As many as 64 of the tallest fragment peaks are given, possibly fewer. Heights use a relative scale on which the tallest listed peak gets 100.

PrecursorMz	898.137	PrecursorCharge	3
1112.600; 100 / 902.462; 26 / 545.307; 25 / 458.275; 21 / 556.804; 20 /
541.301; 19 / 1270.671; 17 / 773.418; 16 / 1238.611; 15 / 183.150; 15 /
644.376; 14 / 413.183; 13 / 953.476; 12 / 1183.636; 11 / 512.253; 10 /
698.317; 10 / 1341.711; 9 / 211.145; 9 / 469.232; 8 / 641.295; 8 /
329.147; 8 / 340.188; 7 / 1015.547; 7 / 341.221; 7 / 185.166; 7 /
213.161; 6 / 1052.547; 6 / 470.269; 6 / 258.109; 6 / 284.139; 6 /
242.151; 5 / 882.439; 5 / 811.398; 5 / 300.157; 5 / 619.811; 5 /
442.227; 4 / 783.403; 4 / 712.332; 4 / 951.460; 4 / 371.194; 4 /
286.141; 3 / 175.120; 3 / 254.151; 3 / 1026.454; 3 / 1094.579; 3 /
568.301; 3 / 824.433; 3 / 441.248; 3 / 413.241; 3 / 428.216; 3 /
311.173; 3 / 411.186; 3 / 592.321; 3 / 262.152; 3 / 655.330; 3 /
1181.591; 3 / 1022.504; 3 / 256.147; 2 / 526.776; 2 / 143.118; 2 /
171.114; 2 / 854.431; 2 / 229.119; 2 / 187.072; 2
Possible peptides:
- VLQEAPWEVEGLASAPIEEVSPVSR	very strong
Explained intensity: 88%
Cleavages seen: 20 of 24
Organism: Homo sapiens
Precursor neutral mass: 2691.389 Da
Order taken from the database: V1-L2, E4-A5, P6-W7, P22-V23
Assigned peaks:
m/z 175.120: y1
m/z 262.152: y2
m/z 458.275: y4
m/z 545.307: y5
m/z 644.376: y6
m/z 773.418: y7
m/z 902.462: y8
m/z 1015.547: y9
m/z 1112.600: y10
m/z 556.804: y10++
m/z 1183.636: y11
m/z 592.321: y11++
m/z 1270.671: y12
m/z 1341.711: y13
m/z 213.161: b2
m/z 341.221: b3
m/z 541.301: b5
m/z 824.433: b7
m/z 953.476: b8
m/z 1052.547: b9
m/z 1181.591: b10
m/z 1238.611: b11
m/z 441.248: y4-NH3
m/z 185.166: a2
m/z 143.118: int GL-CO
m/z 171.114: int GL
m/z 183.150: int PI-CO
m/z 187.072: int EG
m/z 211.145: int PI
m/z 229.119: int EV
m/z 242.151: int LQ
m/z 256.147: int PW-CO
m/z 258.109: int QE
m/z 284.139: int PW
m/z 286.141: int VEG
m/z 300.157: int EGL
m/z 329.147: int QEA
m/z 340.188: int PIE
m/z 371.194: int LQE
m/z 413.183: int PWE
m/z 469.232: int PIEE
m/z 512.253: int PWEV
m/z 568.301: int PIEEV
m/z 641.295: int PWEVE
m/z 655.330: int PIEEVS
m/z 698.317: int PWEVEG

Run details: Sample organism: Homo sapiens. The peptide ions were fragmented by HCD.